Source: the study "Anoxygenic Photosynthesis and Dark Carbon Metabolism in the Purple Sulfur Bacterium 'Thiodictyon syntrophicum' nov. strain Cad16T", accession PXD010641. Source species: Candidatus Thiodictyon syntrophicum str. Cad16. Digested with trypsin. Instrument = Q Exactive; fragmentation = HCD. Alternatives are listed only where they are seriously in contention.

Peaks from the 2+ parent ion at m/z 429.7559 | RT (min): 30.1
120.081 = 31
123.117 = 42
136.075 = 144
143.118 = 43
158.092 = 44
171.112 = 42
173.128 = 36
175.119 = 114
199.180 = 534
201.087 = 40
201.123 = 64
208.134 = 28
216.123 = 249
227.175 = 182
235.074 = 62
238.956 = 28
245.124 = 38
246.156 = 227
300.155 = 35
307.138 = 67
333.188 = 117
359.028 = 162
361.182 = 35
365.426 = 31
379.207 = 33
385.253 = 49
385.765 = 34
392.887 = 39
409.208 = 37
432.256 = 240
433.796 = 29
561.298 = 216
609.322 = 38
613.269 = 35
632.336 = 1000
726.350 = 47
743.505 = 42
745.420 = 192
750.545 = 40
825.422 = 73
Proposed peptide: LLAEVASR (99%)
Mods: none
Precursor mass error: +0.2 ppm
Share of listed intensity explained: 63%
Bond coverage: 6 of 7
Organism: Candidatus Thiodictyon
Neutral mass: 857.497 Da
Order not fixed by the main ion series: A6-S7
Peak identities:
internal VA-CO: 143.118
y1-NH3: 158.092
internal VA: 171.112
y1: 175.119
a2: 199.180
internal AE: 201.087
b2: 227.175
y2-NH3: 245.124
internal AEV: 300.155
y3: 333.188
y4: 432.256
y5: 561.298
y6: 632.336
y7: 745.420